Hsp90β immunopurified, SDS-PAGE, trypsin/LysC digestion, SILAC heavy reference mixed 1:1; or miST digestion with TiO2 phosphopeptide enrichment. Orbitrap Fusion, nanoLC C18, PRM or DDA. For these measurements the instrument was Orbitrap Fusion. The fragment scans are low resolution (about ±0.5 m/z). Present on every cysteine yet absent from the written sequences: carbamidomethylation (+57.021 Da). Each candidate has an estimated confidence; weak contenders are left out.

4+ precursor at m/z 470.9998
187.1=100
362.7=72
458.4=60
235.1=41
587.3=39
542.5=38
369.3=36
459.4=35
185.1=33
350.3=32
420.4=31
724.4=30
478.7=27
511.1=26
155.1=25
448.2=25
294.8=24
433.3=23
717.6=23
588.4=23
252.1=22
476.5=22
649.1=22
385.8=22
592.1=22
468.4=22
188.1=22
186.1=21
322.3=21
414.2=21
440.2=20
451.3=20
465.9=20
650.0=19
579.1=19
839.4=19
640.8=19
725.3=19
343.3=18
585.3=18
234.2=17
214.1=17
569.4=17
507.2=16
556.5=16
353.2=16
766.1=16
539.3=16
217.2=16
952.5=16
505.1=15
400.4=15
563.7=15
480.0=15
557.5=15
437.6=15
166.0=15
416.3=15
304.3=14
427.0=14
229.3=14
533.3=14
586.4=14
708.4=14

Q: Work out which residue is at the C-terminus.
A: That is lysine (K).

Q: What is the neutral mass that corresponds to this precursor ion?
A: It is 1879.970 Da, since (m/z − 1.00728) × 4 gives that value.

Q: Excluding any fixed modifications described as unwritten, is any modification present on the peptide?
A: Yes, the peptide carries a heavy SILAC label on K3, a heavy SILAC label on R14 and a heavy SILAC label on K15.

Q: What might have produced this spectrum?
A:
1. DVK[Label:13C(6)15N(2)]PHNVMIDHEHR[Label:13C(6)15N(4)]K[Label:13C(6)15N(2)] (99%)

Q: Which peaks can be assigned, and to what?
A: {"187.1": "a2", "362.7": "y5^2", "458.4": "y3", "587.3": "y4", "542.5": "y8^2", "350.3": "b6^2", "420.4": "y6^2", "724.4": "y5", "155.1": "y1", "448.2": "b4", "717.6": "y11^2", "649.1": "y10^2", "592.1": "y9^2", "839.4": "y6", "725.3": "y5 13C", "585.3": "b5", "766.1": "y12^2", "952.5": "y7"}

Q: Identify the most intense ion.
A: At m/z 187.1 the ion is a2, which denotes the first 2 residues (DV), charge 1+, minus CO.

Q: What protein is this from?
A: Casein kinase II subunit alpha (CSNK2A1, P68400), residues 156 to 170; the same sequence is also encoded elsewhere (other genes: 1).

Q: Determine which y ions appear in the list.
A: y1, y3, y4, y5, y6, y7, y8, y9, y10, y11 and y12.